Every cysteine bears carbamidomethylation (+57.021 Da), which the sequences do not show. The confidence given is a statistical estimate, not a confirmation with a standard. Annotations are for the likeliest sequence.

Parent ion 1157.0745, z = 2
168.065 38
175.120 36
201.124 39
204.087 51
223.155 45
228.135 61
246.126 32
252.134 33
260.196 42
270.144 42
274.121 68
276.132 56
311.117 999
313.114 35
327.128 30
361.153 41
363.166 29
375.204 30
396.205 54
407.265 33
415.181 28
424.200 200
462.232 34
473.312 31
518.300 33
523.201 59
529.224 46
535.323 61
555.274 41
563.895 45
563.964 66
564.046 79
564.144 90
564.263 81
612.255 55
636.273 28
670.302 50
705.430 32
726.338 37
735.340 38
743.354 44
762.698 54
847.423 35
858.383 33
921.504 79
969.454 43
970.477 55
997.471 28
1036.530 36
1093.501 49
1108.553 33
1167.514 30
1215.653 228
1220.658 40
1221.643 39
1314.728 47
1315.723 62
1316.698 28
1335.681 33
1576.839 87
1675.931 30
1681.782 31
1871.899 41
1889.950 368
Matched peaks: 260.196 [y2], 407.265 [y3], 535.323 [y4], 705.430 [y6], 921.504 [y8], 1036.530 [y9], 1220.658 [y11], 1335.681 [y12], 1889.950 [y17], 311.117 [b2], 424.200 [b3], 1093.501 [b9], 518.300 [y4-NH3], 396.205 [a3], 201.124 [internal-SL], 228.135 [internal-VQ], 276.132 [internal-QF], 375.204 [internal-VQF], 415.181 [internal-DLAD], 555.274 [internal-PESLQ], 670.302 [internal-PESLQD]
ID: [Acetyl]-MHIPESLQDLADSEAVQFLK (99%)
PTMs: acetylation on the N-terminus
Elemental formula: C102H161N25O34S
Error: -0.6 ppm
Bond coverage: 10 of 19
Protein: Synaptogyrin 4 (SYNGR4, A0AC11BVD5)
Protein positions: 1-20
Probable co-eluting peptide: LCSFQVYVVPWMNTINLVK (2+, m/z 1156.10): 274.121 [b2], 361.153 [b3], 1215.653 [y10], 1314.728 [y11], 1675.931 [y14]

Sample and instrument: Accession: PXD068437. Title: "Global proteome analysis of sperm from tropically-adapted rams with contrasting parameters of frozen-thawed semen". The sample was prepared from Ovis aries. The sample: strain: hair sheep. Enzyme: trypsin. The measurements were made on Q Exactive Plus.